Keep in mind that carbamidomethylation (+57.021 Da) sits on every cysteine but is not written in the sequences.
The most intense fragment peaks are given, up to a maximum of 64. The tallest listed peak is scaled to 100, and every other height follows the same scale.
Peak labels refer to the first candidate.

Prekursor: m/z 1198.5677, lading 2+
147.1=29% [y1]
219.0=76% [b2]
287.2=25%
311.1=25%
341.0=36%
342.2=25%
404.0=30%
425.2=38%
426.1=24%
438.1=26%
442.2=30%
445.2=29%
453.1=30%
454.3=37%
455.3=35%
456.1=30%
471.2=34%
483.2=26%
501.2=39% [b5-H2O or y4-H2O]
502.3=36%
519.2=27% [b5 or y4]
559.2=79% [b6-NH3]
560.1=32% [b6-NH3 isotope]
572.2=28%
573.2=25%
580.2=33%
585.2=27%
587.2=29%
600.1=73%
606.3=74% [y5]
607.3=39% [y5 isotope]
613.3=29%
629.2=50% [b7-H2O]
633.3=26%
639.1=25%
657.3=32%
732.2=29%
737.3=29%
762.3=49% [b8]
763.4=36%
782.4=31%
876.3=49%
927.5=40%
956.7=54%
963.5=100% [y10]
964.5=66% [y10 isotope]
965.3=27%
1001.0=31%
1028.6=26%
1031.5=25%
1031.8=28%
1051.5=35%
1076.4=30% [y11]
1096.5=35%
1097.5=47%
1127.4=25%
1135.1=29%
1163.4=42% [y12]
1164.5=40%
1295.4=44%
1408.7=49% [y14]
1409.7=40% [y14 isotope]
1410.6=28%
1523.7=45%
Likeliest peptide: FAADNGADIINMSLGGGGESQIMK - 0.90
PTMs: none; Molecular formula: C100H162N28O36S2; Precursor mass error: +2.5 ppm; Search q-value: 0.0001; Protein: Peptidase S8 and S53, subtilisin, kexin, sedolisin (Tery_2196, Q112Z9); Residues: 234-257; Measured neutral mass: 2395.121 Da; Residues whose order the peaks leave open: F1-A2, A3-D8, N11-M12, G15-E19, S20-M23

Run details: Sample organism: Trichodesmium erythraeum IMS101. For digestion, trypsin was used. Acquired on Orbitrap Fusion. Low-resolution MS/MS; allow 0.5 m/z on fragment masses.